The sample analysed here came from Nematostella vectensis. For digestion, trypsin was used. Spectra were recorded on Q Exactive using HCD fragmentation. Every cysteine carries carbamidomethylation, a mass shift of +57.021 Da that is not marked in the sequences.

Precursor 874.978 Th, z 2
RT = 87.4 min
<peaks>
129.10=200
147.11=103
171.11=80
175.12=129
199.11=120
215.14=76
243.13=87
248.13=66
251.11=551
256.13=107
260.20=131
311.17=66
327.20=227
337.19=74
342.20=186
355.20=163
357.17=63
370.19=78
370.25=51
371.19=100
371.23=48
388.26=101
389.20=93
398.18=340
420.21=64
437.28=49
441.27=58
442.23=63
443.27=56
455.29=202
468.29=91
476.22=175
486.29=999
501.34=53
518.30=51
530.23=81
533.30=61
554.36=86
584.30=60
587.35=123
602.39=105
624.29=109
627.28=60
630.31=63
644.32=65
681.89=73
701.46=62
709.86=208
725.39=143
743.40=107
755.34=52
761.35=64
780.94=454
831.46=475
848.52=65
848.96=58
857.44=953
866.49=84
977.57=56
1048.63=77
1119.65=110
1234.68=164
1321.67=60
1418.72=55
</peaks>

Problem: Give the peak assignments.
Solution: 147.11: y_1, 260.20: y_2, 388.26: y_3, 501.34: y_4, 602.39: y_5, 701.46: y_6, 848.52: y_7, 977.57: y_8, 1119.65: y_10, 1234.68: y_11, 681.89: y_12++, 780.94: y_14++, 831.46: y_15++, 630.31: b_6, 129.10: y_1-H2O, 370.25: y_3-H2O, 371.23: y_3-NH3, 327.20: int PTK, 442.23: int PTKD, 584.30: int PTKDAA

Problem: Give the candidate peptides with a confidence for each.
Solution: STPTKDAAEFVTIQLK
Certainty: secure, 99%

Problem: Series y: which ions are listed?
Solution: y1, y2, y3, y4, y5, y6, y7, y8, y10, y11, y12, y14 and y15.

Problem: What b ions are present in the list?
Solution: b6.

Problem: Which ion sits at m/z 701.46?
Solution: For m/z 701.46, the assignment is y_6: the last 6 residues (VTIQLK), charge 1+.

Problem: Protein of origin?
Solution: Vitellogenin (NEMVEDRAFT_v1g205229, A7S177), residues 1110 to 1125.